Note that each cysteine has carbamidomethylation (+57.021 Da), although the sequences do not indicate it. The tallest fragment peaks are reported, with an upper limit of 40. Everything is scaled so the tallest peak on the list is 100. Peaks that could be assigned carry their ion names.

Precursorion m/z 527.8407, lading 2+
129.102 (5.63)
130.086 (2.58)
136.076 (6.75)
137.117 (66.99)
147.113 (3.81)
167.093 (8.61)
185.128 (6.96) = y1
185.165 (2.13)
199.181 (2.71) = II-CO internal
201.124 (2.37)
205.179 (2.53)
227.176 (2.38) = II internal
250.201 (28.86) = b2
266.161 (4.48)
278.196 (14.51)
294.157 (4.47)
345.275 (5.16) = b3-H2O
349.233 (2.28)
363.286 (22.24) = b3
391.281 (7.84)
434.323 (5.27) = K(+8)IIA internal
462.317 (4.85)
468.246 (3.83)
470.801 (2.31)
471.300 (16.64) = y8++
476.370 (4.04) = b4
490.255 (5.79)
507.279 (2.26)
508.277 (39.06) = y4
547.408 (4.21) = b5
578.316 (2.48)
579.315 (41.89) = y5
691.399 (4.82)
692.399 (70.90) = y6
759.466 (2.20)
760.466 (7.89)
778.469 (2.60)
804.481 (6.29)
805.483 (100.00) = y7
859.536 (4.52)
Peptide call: IK(+8)IIAPPER(+10) (prob. 0.99)
PTMs: a heavy SILAC label on K2 and a heavy SILAC label on R9; Calculated mass: 1053.6665 Da; Error: +0.3 ppm; Matched intensity: 65%; Order not fixed by the main ion series: P6-E8

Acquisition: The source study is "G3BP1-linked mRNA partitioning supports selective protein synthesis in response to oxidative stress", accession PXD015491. Origin (species): Homo sapiens. The sample: strain: PC-3; material: cells; extract: streptavidin pull-down of APEX-biotinylated proteins; silac mix: light empty-vector APEX control and heavy APEX-G3BP1. Digestion: trypsin. Peptides were fragmented with HCD and the spectra were recorded on Orbitrap Fusion Lumos.